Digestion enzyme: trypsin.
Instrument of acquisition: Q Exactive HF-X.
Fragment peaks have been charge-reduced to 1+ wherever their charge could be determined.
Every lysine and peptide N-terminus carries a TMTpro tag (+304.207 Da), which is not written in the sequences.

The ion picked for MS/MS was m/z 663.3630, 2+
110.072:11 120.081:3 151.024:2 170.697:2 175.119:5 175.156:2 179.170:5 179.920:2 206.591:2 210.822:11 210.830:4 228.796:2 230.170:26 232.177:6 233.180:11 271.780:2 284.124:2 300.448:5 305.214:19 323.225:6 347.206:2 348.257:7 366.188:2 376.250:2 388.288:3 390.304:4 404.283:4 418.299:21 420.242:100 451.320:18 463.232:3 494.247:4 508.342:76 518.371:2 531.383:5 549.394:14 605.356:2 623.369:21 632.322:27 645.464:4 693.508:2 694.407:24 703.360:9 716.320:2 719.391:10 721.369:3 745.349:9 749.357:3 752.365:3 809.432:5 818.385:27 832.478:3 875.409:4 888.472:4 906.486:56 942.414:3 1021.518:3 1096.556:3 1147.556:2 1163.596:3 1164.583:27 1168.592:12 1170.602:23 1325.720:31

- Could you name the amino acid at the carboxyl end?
  Lysine [K].

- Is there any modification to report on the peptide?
  Yes, the following: deamidation on N5.

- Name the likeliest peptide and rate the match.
  1) DPDAN(deam)GK (very strong, 99%)

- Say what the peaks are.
  451.320 y1; 508.342 y2; 623.369 y3; 694.407 y4; 809.432 y5; 906.486 y6; 420.242 b1; 632.322 b3; 703.360 b4; 818.385 b5; 875.409 b6; 605.356 y3-H2O; 888.472 y6-H2O; 1325.720 precursor; 284.124 internal PDA; 305.214 whole tag

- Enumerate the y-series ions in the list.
  y1, y2, y3, y4, y5 and y6.